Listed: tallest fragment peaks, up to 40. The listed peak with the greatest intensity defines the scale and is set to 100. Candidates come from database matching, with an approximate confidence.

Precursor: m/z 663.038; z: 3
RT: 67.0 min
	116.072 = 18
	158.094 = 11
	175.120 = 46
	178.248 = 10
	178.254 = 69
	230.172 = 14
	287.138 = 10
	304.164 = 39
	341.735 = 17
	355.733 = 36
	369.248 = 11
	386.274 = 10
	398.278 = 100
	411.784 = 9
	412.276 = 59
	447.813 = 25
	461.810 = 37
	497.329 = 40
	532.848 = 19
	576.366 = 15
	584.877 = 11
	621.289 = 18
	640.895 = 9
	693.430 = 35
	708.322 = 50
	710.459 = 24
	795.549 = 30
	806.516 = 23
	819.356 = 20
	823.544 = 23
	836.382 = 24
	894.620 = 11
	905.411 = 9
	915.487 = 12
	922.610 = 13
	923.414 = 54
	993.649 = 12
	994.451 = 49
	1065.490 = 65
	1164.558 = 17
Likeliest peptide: (tmt)-RPINLVAASQSSTEER
Conf.: very strong
Could also be: n/a
Modifications: a TMT 6/10/11-plex tag on the N-terminus; Elemental formula: C80[13C]4H144N25[15N]O29; Bonds covered: 11 of 15; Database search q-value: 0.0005; Protein's organism: Desulfitobacterium hafniense; Specificity: one end was not made by the enzyme; Order taken from the database: P2-N4, S12-E14
Ions assigned:
	116.072 = 18 ?
	158.094 = 11 y1-NH3
	175.120 = 46 y1
	178.248 = 10 ?
	178.254 = 69 ?
	230.172 = 14 cleaved tag
	287.138 = 10 y2-NH3
	304.164 = 39 y2
	341.735 = 17 ?
	355.733 = 36 b4++
	369.248 = 11 ?
	386.274 = 10 b1
	398.278 = 100 ?
	411.784 = 9 ?
	412.276 = 59 b5++
	447.813 = 25 ?
	461.810 = 37 b6++
	497.329 = 40 b7++
	532.848 = 19 b8++
	576.366 = 15 b9++
	584.877 = 11 ?
	621.289 = 18 y5
	640.895 = 9 ?
	693.430 = 35 b4-NH3
	708.322 = 50 y6
	710.459 = 24 b4
	795.549 = 30 a5
	806.516 = 23 b5-NH3
	819.356 = 20 y7-NH3
	823.544 = 23 b5
	836.382 = 24 y7
	894.620 = 11 a6
	905.411 = 9 y8-H2O
	915.487 = 12 ?
	922.610 = 13 b6
	923.414 = 54 y8
	993.649 = 12 b7
	994.451 = 49 y9
	1065.490 = 65 y10
	1164.558 = 17 y11

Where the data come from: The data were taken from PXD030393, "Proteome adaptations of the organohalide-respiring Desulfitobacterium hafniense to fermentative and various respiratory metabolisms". Organism(s): Desulfitobacterium hafniense DCB-2. Conditions of this sample: strain: DCB-2; material: cells; extract: OFF-Gel peptide fraction; fraction: 08. Protein cleavage by trypsin. Tandem mass spectra were obtained on Orbitrap Fusion Lumos by means of HCD fragmentation.